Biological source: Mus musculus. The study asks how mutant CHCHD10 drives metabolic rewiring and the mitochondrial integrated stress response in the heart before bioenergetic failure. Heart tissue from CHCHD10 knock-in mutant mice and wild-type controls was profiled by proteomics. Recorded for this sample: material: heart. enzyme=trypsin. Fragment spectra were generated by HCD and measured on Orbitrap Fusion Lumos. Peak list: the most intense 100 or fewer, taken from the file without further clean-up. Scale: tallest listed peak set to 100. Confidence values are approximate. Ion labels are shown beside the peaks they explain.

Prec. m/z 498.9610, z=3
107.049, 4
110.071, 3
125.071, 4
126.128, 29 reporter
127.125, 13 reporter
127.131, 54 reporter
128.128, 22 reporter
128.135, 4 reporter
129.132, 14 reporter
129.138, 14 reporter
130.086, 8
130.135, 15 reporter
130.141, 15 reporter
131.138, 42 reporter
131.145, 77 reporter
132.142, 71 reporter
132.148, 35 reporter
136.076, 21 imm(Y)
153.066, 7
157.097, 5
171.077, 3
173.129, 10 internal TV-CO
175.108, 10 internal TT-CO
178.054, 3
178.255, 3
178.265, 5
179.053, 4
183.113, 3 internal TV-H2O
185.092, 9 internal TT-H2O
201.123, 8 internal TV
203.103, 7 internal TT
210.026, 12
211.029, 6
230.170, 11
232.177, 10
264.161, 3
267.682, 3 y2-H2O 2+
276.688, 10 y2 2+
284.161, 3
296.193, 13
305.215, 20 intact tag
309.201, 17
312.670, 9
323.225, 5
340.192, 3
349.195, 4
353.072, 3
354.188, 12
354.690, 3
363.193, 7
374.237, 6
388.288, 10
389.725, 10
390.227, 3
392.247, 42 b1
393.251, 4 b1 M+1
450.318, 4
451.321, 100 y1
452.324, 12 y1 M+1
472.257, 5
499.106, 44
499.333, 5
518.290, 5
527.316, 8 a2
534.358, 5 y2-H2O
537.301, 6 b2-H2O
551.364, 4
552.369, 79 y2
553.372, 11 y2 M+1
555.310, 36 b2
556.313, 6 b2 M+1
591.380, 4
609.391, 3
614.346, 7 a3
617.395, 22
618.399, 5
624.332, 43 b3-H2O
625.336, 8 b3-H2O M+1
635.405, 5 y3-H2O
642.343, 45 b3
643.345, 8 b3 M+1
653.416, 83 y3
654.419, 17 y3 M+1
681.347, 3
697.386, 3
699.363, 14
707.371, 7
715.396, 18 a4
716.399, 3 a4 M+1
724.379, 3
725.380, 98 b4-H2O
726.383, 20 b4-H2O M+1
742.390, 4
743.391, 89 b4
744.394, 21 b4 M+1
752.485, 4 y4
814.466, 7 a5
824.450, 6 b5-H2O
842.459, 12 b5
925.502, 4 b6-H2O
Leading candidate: [TMTpro]-SYSTVTTK[TMTpro]
Confidence: 99%
Alternatives: none in contention
Modified residues: a TMTpro tag on the N-terminus and a TMTpro tag on K8
Elemental formula: C54[13C]14H113N11[15N]4O21
Theoretical neutral mass: 1493.8587 Da
Precursor mass error: +1.7 ppm
Bonds covered: 7 of 7
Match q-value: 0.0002
Source protein: Titin (Ttn, A2ASS6)